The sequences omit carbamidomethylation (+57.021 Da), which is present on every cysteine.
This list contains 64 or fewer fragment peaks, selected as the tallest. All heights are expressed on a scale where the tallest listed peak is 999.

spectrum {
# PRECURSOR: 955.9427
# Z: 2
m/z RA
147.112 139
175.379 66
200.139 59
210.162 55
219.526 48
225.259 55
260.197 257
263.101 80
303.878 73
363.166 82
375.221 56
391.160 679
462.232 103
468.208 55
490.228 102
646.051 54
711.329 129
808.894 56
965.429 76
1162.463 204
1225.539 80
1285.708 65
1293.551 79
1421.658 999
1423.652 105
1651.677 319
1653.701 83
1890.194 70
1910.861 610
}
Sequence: FDQVPVAADGSYTYDLK + a sodium ion in place of a proton (+21.982 Da) (site open)
Estimated probability: 0.90
Alternatives: none
Measured neutral mass: 1909.871 Da
What each peak is: 147.112 y1, 260.197 y2, 263.101 b2, 363.166 a3, 375.221 y3, 391.160 b3, 462.232 a4, 490.228 b4, 711.329 y13^2, 965.429 b9, 1225.539 y11, 1421.658 y13, 1651.677 b15, 1910.861 prec

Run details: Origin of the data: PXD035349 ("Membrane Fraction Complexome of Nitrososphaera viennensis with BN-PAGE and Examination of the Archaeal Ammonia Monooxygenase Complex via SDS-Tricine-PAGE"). Taxon: Nitrososphaera viennensis EN76. Protease: trypsin. Spectra from Q Exactive HF. Charge deconvolution was applied to those fragments whose charge was readable.